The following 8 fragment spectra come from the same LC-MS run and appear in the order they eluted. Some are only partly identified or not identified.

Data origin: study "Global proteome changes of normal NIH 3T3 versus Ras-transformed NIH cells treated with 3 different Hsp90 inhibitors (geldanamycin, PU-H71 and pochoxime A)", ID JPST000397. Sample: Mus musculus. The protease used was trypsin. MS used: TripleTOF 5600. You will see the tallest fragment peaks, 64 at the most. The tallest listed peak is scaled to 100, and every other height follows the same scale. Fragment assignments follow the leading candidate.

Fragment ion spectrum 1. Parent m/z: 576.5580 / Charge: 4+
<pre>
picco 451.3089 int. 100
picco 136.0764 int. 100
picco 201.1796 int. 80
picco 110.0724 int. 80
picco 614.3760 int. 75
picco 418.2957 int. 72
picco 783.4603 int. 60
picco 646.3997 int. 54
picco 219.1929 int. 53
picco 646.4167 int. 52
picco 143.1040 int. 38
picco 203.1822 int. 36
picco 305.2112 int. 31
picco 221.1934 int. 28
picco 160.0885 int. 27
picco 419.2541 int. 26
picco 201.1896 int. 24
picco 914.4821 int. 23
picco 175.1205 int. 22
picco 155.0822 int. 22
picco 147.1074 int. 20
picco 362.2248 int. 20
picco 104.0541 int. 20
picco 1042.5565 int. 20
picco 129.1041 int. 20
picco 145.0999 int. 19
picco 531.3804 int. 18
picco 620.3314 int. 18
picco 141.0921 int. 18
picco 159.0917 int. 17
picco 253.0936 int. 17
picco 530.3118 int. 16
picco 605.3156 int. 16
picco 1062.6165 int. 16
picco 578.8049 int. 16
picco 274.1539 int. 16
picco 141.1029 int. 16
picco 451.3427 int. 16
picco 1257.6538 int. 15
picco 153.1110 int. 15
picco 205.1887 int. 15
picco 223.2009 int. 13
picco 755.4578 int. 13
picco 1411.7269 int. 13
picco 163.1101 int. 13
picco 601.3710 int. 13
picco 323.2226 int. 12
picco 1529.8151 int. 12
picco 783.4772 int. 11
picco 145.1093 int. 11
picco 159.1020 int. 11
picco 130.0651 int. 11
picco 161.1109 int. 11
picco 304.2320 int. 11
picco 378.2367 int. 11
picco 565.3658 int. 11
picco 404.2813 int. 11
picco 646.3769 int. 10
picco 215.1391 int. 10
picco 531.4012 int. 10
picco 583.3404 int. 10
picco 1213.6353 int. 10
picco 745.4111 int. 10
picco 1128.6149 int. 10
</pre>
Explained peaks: 451.31 y1 | 614.38 y2 | 745.41 y3 | 418.30 b1 | 531.38 b2 | 646.40 b3 | 783.46 b4 | 1042.56 b6 | 578.80 b7^2 | 1257.65 b8 | 1411.73 b10 | 620.33 b8-H2O^2 | 104.05 imm M | 110.07 imm H | 136.08 imm Y | 305.21 tag ion
ID: [iTRAQ8plex]-LLDHMQNTPGFMYK[iTRAQ8plex]
Match probability: 99%
Runners-up: nothing close
PTMs: an iTRAQ 8-plex tag on the N-terminus and an iTRAQ 8-plex tag on K14
Precursor mass error: -1.5 ppm

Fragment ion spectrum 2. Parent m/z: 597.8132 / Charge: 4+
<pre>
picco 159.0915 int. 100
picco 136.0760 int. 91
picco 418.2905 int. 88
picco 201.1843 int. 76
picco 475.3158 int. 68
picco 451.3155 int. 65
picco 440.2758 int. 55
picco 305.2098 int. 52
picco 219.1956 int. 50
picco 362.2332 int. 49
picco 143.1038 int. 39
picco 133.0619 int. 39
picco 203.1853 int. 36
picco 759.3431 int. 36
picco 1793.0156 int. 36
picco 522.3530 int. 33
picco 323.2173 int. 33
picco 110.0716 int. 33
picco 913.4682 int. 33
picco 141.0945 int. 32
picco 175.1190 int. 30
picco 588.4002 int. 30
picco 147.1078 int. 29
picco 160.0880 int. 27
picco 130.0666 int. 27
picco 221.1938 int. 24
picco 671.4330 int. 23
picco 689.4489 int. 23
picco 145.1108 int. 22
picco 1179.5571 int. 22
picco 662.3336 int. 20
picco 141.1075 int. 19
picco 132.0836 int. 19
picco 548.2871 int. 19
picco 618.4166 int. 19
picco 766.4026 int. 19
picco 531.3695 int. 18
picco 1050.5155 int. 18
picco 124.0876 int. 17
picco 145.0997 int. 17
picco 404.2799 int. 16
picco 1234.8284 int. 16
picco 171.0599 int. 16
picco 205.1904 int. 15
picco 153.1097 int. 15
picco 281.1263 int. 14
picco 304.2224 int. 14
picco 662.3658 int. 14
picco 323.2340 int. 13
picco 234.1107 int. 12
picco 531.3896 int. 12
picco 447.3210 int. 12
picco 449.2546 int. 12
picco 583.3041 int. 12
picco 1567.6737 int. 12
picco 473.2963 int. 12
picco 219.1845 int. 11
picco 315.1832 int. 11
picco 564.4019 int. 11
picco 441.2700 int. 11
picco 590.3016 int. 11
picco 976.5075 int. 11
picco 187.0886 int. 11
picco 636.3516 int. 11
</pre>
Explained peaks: 451.32 y1 | 522.35 y2 | 766.40 b5 | 913.47 b6 | 1050.52 b7 | 1179.56 b8 | 110.07 imm H | 136.08 imm Y | 159.09 imm W | 305.21 tag ion
ID: [iTRAQ8plex]-SGPYGFHEMQELWAK[iTRAQ8plex]
Match probability: 90%
Runners-up: nothing close
PTMs: an iTRAQ 8-plex tag on the N-terminus and an iTRAQ 8-plex tag on K15
Precursor mass error: +1.8 ppm

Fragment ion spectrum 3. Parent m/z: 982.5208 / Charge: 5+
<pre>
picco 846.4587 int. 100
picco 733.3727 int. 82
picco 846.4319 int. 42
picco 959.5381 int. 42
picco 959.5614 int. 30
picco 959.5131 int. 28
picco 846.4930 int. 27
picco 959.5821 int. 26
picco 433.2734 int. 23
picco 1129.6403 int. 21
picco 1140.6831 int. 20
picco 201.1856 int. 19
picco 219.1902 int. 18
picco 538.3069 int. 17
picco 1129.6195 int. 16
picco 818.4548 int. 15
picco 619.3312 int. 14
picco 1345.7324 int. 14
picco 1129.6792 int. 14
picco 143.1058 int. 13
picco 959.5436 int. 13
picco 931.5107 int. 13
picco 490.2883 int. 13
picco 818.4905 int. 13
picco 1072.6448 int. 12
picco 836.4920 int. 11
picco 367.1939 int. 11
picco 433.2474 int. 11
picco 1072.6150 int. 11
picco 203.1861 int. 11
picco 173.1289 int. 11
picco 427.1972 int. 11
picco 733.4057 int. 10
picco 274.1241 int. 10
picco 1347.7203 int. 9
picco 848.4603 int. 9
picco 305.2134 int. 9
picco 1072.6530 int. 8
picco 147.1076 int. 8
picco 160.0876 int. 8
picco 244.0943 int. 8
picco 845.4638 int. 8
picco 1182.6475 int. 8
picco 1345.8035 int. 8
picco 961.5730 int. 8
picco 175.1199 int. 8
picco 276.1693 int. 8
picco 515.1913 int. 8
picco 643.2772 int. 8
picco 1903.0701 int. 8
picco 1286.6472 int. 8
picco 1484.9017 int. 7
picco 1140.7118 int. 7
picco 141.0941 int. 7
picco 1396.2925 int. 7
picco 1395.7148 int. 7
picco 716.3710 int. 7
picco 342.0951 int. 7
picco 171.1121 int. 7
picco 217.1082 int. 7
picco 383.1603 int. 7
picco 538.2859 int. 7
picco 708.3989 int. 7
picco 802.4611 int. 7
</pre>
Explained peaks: 175.12 y1 | 276.17 y2 | 538.31 y4 | 708.40 y6 | 1140.71 y7 | 1182.65 y15^2 | 433.27 b1 | 490.29 b2 | 619.33 b3 | 733.37 b4 | 846.46 b5 | 959.54 b6 | 1072.64 b7 | 1129.64 b8 | 1345.73 b10-H2O | 305.21 tag ion
ID: [iTRAQ8plex]-QGENLILGFSIGGGIDQDPSQNPFSEDK[iTRAQ8plex]TDK[iTRAQ8plex]GIYVTR
Match probability: 90%
Runners-up: nothing close
PTMs: an iTRAQ 8-plex tag on the N-terminus, an iTRAQ 8-plex tag on K28 and an iTRAQ 8-plex tag on K31
Precursor mass error: -0.7 ppm

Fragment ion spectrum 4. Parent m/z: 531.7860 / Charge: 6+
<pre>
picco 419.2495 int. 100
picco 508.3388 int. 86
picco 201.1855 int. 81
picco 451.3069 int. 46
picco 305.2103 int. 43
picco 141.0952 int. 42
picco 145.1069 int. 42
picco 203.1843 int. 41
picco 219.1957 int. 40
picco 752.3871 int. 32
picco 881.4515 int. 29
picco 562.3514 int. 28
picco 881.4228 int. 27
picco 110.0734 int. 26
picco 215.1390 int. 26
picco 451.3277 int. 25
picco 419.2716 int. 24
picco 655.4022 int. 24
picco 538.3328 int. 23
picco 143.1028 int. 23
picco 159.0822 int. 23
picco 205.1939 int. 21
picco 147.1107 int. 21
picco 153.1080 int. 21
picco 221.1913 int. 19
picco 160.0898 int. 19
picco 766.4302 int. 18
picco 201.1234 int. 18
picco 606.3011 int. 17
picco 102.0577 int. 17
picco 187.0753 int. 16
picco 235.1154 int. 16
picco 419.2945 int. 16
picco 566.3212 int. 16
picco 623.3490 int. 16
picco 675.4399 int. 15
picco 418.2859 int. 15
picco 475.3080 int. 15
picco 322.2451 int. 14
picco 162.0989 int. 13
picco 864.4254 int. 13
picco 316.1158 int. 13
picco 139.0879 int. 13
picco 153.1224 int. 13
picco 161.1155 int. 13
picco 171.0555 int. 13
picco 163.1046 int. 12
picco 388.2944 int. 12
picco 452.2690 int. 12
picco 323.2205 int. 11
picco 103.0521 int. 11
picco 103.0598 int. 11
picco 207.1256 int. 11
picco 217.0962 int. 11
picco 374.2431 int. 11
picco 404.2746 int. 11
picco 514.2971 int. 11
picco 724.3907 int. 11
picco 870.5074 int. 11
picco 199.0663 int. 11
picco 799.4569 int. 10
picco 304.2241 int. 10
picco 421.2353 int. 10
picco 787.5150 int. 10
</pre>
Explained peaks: 508.34 y2 | 655.40 y3 | 870.51 y5 | 419.25 b1 | 566.32 b2 | 623.35 b3 | 752.39 b4 | 881.42 b5 | 766.43 y4-NH3 | 538.33 a2 | 724.39 a4 | 305.21 tag ion
ID: [iTRAQ8plex]-NFGEEVDDGNLK[iTRAQ8plex]ELFSQFGK[iTRAQ8plex]
Match probability: 90%
Runners-up: nothing close
PTMs: an iTRAQ 8-plex tag on the N-terminus, an iTRAQ 8-plex tag on K12 and an iTRAQ 8-plex tag on K20
Precursor mass error: -2.7 ppm

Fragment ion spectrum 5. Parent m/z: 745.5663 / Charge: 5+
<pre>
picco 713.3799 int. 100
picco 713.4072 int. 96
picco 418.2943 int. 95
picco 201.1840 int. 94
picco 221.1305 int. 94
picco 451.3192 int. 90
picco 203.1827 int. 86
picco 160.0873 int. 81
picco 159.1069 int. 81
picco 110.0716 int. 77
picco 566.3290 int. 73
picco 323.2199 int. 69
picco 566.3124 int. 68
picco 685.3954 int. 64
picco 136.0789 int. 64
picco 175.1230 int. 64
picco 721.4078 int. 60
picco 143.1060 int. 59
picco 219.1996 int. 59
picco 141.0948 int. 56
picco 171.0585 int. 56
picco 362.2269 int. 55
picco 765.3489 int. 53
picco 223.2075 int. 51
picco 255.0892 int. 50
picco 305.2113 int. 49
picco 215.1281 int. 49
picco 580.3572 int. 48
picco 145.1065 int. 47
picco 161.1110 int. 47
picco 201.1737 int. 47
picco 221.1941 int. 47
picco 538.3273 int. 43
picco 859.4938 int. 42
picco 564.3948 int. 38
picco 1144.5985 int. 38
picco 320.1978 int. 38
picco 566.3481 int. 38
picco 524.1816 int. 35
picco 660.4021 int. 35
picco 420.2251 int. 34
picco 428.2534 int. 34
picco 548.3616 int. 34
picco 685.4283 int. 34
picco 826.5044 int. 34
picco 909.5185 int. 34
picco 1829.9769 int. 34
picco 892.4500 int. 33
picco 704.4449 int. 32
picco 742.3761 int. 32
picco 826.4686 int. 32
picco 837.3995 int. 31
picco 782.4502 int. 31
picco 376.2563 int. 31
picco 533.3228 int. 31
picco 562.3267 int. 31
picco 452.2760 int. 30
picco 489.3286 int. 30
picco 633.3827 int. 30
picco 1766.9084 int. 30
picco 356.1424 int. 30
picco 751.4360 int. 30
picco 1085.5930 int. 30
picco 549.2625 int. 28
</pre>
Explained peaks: 451.32 y1 | 362.23 b1 | 566.33 b3 | 713.38 b4 | 826.47 b5 | 751.44 y4-NH3 | 909.52 b6-H2O | 538.33 a3 | 685.40 a4 | 110.07 imm H | 305.21 tag ion
ID: [iTRAQ8plex]-GFGFITFEDEQSVDQAVNMHFHDIM[Oxidation]GK[iTRAQ8plex]
Match probability: 40%
Runners-up: [iTRAQ8plex]-GFGFITFEDEQSVDQAVNM[Oxidation]HFHDIMGK[iTRAQ8plex], 20%; another sequence or form, 40%
The site of the modification is ambiguous.

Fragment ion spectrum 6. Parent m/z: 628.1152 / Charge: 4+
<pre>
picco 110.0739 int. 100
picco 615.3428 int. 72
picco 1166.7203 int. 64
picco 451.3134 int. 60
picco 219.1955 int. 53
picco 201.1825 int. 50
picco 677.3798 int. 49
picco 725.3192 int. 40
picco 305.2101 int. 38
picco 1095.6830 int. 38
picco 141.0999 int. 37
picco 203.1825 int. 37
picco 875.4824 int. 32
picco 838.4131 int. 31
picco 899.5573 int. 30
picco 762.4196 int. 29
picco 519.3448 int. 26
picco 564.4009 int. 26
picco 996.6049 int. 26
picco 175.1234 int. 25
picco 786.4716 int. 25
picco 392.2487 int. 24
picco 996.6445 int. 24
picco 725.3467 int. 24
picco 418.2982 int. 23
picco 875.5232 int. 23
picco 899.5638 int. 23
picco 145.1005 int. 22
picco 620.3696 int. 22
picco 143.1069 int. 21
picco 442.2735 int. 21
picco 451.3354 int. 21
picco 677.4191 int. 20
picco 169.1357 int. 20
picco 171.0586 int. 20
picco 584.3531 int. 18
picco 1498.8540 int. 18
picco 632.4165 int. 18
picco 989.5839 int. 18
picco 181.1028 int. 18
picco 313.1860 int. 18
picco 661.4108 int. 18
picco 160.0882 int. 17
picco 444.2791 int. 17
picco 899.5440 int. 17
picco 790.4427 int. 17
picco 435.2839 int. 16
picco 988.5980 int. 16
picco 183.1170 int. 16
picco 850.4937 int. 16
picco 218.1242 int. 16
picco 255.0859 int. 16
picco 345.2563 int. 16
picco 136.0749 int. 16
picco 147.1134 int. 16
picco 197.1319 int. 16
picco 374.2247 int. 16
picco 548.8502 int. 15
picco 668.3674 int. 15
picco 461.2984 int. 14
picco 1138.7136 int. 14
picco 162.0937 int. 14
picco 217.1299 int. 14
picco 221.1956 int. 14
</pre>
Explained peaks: 615.34 y5 | 762.42 y6 | 875.48 y7 | 988.60 y8 | 786.47 b4 | 899.56 b5 | 996.60 b6 | 1095.68 b7 | 1166.72 b8 | 110.07 imm H | 305.21 tag ion
ID: [iTRAQ8plex]-RVPELPVAHAFLLFPTIER
Match probability: 99%
Runners-up: nothing close
PTMs: an iTRAQ 8-plex tag on the N-terminus
Precursor mass error: -8.2 ppm

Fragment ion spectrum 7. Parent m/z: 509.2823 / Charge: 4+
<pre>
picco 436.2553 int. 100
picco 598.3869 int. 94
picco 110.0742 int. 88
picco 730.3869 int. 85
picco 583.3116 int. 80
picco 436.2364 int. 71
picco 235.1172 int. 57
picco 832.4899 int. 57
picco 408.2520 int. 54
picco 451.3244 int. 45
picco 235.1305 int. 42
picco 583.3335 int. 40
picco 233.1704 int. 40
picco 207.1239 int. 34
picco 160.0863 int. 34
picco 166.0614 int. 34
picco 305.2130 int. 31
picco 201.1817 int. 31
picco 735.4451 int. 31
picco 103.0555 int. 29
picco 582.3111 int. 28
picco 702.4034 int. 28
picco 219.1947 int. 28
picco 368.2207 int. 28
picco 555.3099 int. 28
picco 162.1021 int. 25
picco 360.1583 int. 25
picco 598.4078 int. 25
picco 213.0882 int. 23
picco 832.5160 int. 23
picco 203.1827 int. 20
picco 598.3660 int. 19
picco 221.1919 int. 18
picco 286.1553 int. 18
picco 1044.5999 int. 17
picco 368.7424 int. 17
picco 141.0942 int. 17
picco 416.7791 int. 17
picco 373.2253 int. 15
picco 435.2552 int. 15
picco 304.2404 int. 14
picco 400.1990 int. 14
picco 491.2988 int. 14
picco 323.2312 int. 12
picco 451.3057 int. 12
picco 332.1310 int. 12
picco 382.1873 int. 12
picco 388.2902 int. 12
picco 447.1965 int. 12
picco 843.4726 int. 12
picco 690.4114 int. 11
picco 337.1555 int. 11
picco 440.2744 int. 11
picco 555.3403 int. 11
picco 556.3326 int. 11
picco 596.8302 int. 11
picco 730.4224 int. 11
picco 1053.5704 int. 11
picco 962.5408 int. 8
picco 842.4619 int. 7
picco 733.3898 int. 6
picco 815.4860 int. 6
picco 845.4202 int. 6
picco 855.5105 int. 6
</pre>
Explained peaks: 451.32 y1 | 598.39 y2 | 735.45 y3 | 368.22 y3^2 | 832.49 y4 | 436.26 b1 | 583.31 b2 | 730.39 b3 | 843.47 b4 | 815.49 y4-NH3 | 408.25 a1 | 702.40 a3 | 207.12 internal-PH-CO | 213.09 internal-PD | 235.12 internal-PH | 382.19 internal-PHF | 447.20 internal-PDPH | 110.07 imm H | 305.21 tag ion
ID: [iTRAQ8plex]-MFFLFPDPHFK[iTRAQ8plex]
Match probability: 99%
Runners-up: nothing close
PTMs: an iTRAQ 8-plex tag on the N-terminus and an iTRAQ 8-plex tag on K11
Precursor mass error: -2.8 ppm

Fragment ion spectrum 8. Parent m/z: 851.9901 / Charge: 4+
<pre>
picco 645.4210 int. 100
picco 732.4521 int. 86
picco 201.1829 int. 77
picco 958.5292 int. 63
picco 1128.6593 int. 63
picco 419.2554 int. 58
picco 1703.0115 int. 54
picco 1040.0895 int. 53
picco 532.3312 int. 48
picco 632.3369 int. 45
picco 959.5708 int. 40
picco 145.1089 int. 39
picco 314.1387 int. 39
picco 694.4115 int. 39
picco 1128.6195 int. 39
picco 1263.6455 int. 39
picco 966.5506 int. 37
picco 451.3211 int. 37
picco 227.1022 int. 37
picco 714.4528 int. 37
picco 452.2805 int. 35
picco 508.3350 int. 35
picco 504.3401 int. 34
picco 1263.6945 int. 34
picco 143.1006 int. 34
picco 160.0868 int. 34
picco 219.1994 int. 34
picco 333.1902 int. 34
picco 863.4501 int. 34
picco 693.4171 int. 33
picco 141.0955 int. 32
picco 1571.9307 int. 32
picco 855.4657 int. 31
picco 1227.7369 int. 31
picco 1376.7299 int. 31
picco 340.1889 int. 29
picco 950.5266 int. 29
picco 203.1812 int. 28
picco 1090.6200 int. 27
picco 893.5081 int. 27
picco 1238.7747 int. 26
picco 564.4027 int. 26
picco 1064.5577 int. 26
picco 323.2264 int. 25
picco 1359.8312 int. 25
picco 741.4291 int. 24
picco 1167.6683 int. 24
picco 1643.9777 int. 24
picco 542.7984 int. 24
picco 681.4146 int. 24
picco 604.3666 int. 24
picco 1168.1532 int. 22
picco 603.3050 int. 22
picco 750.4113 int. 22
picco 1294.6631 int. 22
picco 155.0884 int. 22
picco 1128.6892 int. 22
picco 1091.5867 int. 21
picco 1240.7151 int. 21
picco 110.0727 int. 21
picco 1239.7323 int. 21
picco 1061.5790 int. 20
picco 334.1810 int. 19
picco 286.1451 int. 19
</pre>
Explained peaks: 333.19 y3 | 1359.83 y9 | 1571.93 y11 | 966.55 y14^2 | 1040.09 y15^2 | 1167.67 y18^2 | 958.53 y23^3 | 419.26 b1 | 532.33 b2 | 645.42 b3 | 732.45 b4 | 1128.66 b8 | 1227.74 b9 | 1239.73 b17^2 | 714.45 b4-H2O | 504.34 a2 | 340.19 internal-PEL
ID: [iTRAQ8plex]-NLISPELGVVFFNVPDK[iTRAQ8plex]LRLPDASR
Match probability: 99%
Runners-up: nothing close
PTMs: an iTRAQ 8-plex tag on the N-terminus and an iTRAQ 8-plex tag on K17
Precursor mass error: -3.8 ppm